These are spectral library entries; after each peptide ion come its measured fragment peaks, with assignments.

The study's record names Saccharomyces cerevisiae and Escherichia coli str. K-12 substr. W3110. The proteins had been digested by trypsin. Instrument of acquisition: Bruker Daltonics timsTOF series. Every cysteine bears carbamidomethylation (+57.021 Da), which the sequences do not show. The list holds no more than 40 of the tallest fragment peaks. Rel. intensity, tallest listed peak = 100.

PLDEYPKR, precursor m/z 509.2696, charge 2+
255.159 3
260.200 4
286.192 4 y(2)-NH3
308.175 3
308.197 4
320.129 3
325.075 3
326.172 3 b(3)
341.213 3
356.261 4
356.270 3
357.214 4
382.685 3
383.242 12 y(3)-NH3
385.259 3
400.268 22 y(3)
455.216 7 b(4)
469.303 4
487.253 4
489.302 3
532.255 4
546.303 9 y(4)-NH3
549.281 4
563.330 37 y(4)
590.269 3
590.285 5 a(5)
618.275 3 b(5)
674.380 3
675.351 7 y(5)-NH3
692.373 30 y(5)
692.394 3
772.489 5
790.356 5
790.379 4 y(6)-NH3
807.395 100 y(6)
820.448 6
842.462 3
902.462 10 y(7)-H2O
920.481 63 y(7)
1017.538 13 prec
Confidence in the match: confident, 99%

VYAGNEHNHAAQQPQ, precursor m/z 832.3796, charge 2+
244.130 10 y(2)
263.134 2 b(2)
354.177 3 y(3)-H2O
355.160 1 y(3)-NH3
372.189 4 y(3)
624.762 1
634.279 3 b(6)
646.790 7 b(12)^2
650.296 2
655.305 3
676.295 1
694.300 1
696.817 2
760.314 1
779.380 1 y(7)
788.367 1
815.854 2
823.366 8 prec-H2O^2
824.878 2
875.385 1
885.374 3 b(8)
893.408 1 y(8)
1022.450 5 b(9)
1093.478 5 b(10)
1164.518 9 b(11)
1264.564 2
1292.568 4 b(12)
1310.601 3
1330.586 1 y(12)
1392.650 2
1393.650 3
1401.605 7 y(13)
1420.630 31 b(13)
1422.650 3
1497.653 3
1517.681 3 b(14)
1646.721 13
1663.751 100 prec
1665.641 3
1665.872 1
Confidence in the match: confident, 99%

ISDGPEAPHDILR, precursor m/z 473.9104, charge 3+
227.102 12 int(PE)
250.125 15
271.175 11 y(2)-NH3
275.122 16
284.134 14
285.616 12
328.191 15
375.713 10 y(6)^2
381.197 10
385.162 11
401.285 70 y(3)
433.145 12
466.719 11
467.247 13 y(8)-NH3^2
468.185 12
516.311 49 y(4)
519.297 12
524.279 14 y(9)^2
529.300 17
529.315 26
532.241 12
533.774 11
538.281 29
588.785 10
599.767 10
599.798 12
629.319 24
638.284 11
642.348 11
737.416 11
750.429 100 y(6)
751.422 27
751.443 32
804.359 14
821.461 40 y(7)
833.394 16
878.522 11
890.350 10
950.505 24 y(8)
961.476 20
Confidence in the match: confident, 99%

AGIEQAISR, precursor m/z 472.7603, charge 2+
241.104 6
245.124 5 y(2)-NH3
262.149 25 y(2)
278.111 6
306.163 6
317.184 9
325.668 6
329.144 12 int(EQA)
343.205 10
343.676 14 y(6)-NH3^2
386.169 7
403.227 5
413.326 5
429.248 10 y(4)-NH3
446.270 69 y(4)
458.229 5
476.279 5
485.222 5
497.291 7
502.273 5
556.308 34
574.315 5
574.331 100 y(5)
574.351 14
622.302 10
668.328 11
668.339 10
685.367 50 y(6)-H2O
686.339 9 y(6)-NH3
703.373 87 y(6)
704.366 17
713.357 15
751.337 7
752.373 7
769.363 23
771.365 7
816.454 20 y(7)
827.435 5
873.480 22 y(8)
945.489 10
Confidence in the match: confident, 99%

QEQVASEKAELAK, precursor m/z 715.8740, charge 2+
258.108 4 b(2)
332.235 3
368.158 5 b(3)-H2O
369.140 21 b(3)-NH3
386.167 11 b(3)
440.208 4
460.280 5 y(4)
468.210 5 b(4)-NH3
473.763 5 y(9)^2
485.231 5 b(4)
528.259 4
531.313 4 y(5)
538.259 4 b(5)-H2O
539.242 6 b(5)-NH3
577.272 4
578.320 4 y(11)-H2O^2
598.298 6 b(11)-H2O^2
626.285 4
651.840 9
660.405 4
708.384 7
729.376 7
770.446 4 y(7)-H2O
788.450 4 y(7)
875.484 19 y(8)
935.450 6
946.516 42 y(9)
953.467 5 b(9)-H2O
1045.587 27 y(10)
1155.619 13
1173.633 16
1173.644 9 y(11)
1173.671 3
1196.575 4 b(11)-NH3
1213.604 5 b(11)
1266.622 8 b(12)-H2O
1284.631 3 b(12)
1396.695 7
1412.725 100
1430.749 78 prec
Confidence in the match: confident, 99%

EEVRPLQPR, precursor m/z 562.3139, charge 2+
255.142 1 y(2)-NH3
256.142 1
262.148 1
272.169 2 y(2)
433.271 8 y(7)^2
513.308 1 y(4)
514.257 4 b(4)
525.264 2
532.784 1
553.761 1
594.378 1
610.367 13 y(5)
677.393 1
690.310 2
694.313 2
696.406 2
706.394 2 b(6)-H2O
724.388 5
734.364 1
749.441 3 y(6)-NH3
782.343 3
806.338 3
824.467 1 a(7)
834.441 2 b(7)-H2O
848.511 4 y(7)-NH3
852.458 5 b(7)
854.427 3
866.544 3
877.376 2
890.411 3
925.471 1
948.425 2
949.509 1 b(8)
967.521 3
994.578 2 y(8)
1060.581 2
1088.484 2
1105.599 9
1122.524 18
1123.619 100 prec
Confidence in the match: confident, 99%